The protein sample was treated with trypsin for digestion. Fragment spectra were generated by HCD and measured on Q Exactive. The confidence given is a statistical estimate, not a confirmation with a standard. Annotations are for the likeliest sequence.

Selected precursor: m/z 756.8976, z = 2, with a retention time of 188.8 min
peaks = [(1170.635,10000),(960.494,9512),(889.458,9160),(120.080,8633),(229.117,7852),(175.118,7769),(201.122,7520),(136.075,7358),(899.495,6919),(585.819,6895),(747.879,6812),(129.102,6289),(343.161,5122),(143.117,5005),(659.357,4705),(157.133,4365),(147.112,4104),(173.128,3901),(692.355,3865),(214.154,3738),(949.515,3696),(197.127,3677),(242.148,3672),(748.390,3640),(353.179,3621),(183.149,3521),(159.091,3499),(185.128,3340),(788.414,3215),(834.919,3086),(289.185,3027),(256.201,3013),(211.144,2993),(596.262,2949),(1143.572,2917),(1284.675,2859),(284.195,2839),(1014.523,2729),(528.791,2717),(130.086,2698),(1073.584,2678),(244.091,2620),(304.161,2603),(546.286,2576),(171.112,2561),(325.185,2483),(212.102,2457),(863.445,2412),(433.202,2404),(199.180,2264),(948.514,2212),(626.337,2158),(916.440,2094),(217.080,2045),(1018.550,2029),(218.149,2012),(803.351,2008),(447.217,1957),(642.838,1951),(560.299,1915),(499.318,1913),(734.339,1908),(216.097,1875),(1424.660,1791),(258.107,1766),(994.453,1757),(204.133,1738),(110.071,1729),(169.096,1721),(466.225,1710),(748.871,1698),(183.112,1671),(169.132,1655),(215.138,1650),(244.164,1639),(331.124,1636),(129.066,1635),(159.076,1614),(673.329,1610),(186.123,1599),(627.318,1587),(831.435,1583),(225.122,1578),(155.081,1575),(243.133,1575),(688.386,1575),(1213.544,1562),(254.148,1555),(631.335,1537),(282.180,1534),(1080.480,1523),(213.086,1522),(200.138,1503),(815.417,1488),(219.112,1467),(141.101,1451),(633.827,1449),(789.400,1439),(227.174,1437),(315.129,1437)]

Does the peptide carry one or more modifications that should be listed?
Nope.

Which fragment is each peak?
y1 +R 175.118 | y2 +E 304.161 | y3 +E 433.202 | y4 +L 546.286 | y6 +EL 788.414 | y7 +T 889.458 | y8 +A 960.494 | y9 +L 1073.584 | y10 +P 1170.635 | y10^2+ 585.819 | y11 +N 1284.675 | y11^2+ 642.838 | b2 +VE 229.117 | b3 +N 343.161 | y11-H2O^2+ 633.827 | a2 201.122 | prec-NH3^2+ 748.390 | internal PLA 282.180 | internal NPL 325.185

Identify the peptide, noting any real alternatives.
VENPLATELLEER
Assignment confidence: 99%

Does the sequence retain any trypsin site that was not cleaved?
It has none.

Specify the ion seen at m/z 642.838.
The peak at m/z 642.838 is the ion y11^2+, which here means the last 11 residues (NPLATELLEER), charge 2+.

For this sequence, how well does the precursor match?
We calculate m/z 756.8988, so the error is -1.6 ppm.

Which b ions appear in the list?
b2 and b3.